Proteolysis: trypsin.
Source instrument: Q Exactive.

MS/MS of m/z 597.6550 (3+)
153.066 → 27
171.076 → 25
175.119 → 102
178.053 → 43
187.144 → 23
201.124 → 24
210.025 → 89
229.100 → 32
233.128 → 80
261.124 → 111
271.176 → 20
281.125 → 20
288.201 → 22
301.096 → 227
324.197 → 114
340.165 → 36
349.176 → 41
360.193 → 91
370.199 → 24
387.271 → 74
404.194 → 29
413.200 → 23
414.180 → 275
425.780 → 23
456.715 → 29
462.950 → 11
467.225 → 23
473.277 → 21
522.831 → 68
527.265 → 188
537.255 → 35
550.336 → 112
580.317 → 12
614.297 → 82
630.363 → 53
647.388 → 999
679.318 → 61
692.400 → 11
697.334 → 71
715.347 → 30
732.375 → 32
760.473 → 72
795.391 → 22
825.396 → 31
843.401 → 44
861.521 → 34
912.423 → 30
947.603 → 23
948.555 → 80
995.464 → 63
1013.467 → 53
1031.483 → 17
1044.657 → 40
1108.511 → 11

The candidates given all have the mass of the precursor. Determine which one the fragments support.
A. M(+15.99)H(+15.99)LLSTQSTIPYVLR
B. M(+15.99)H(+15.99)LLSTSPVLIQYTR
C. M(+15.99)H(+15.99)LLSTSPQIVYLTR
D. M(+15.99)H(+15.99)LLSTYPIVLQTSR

The answer is M(+15.99)H(+15.99)LLSTQSTIPYVLR, option A. Matched fragment ions of the b and y series: 16 for A, 6 for B, 6 for C and 6 for D.

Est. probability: 90%
Marked peaks: 175.119 = y1, 201.124 = internal LS, 233.128 = internal PY-CO, 261.124 = internal PY, 271.176 = y2-NH3, 288.201 = y2, 301.096 = b2, 324.197 = y5(2+), 360.193 = internal PYV, 387.271 = y3, 413.200 = b7-H2O(2+), 414.180 = b3, 456.715 = b8-H2O(2+), 473.277 = internal IPYV, 527.265 = b4, 550.336 = y4, 614.297 = b5, 630.363 = y5-NH3, 647.388 = y5, 697.334 = b6-H2O, 715.347 = b6, 760.473 = y6, 825.396 = b7-H2O, 843.401 = b7, 861.521 = y7, 912.423 = b8-H2O, 948.555 = y8, 1013.467 = b9-H2O, 1031.483 = b9